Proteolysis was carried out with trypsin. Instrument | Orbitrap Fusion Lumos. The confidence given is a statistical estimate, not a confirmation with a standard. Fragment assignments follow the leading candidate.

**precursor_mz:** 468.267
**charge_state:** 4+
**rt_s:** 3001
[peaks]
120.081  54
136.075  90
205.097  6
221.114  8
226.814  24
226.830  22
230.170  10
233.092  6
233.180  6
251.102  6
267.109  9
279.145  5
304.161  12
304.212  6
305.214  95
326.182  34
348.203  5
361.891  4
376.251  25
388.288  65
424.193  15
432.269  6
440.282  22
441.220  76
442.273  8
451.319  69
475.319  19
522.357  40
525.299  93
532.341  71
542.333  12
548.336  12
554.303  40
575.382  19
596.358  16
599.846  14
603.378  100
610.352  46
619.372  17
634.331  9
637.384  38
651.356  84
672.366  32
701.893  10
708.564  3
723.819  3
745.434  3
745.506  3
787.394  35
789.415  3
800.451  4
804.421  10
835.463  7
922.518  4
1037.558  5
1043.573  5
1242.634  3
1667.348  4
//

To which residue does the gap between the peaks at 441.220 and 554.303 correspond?
The gap is 113.083, which matches leucine or isoleucine (L/I), residue mass 113.084.

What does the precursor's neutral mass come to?
Neutral mass: 1869.039 Da; formula: (m/z − 1.00728) × 4.

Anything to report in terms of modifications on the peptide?
Yes, it is modified: a TMTpro tag on the N-terminus and a TMTpro tag on K5.

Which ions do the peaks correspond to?
y2 (304.16) | y3 (441.22) | y3(2+) (221.11) | y4 (554.30) | y5 (651.36) | y5(2+) (326.18) | y6(2+) (542.33) | y6(3+) (361.89) | y7(2+) (599.85) | y9(2+) (701.89) | b2 (525.30) | b3 (672.37) | b4 (787.39) | b5(2+) (610.35) | y3-NH3 (424.19) | y5-NH3 (634.33) | a1 (440.28) | int. GF (205.10) | int. HE (267.11) | int. PLH (348.20) | int. DK(+304.21) (548.34) | immonium F (120.08) | immonium Y (136.08) | cleaved tag (305.21)

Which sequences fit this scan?
* (+304.21)-YGFDK(+304.21)PLHER [0.95]

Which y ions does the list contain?
y2, y3, y4, y5, y6, y7 and y9.

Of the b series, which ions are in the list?
b2, b3, b4 and b5.

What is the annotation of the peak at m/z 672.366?
Ion b3 is the peak at m/z 672.366: the first 3 residues (YGF), charge 1+.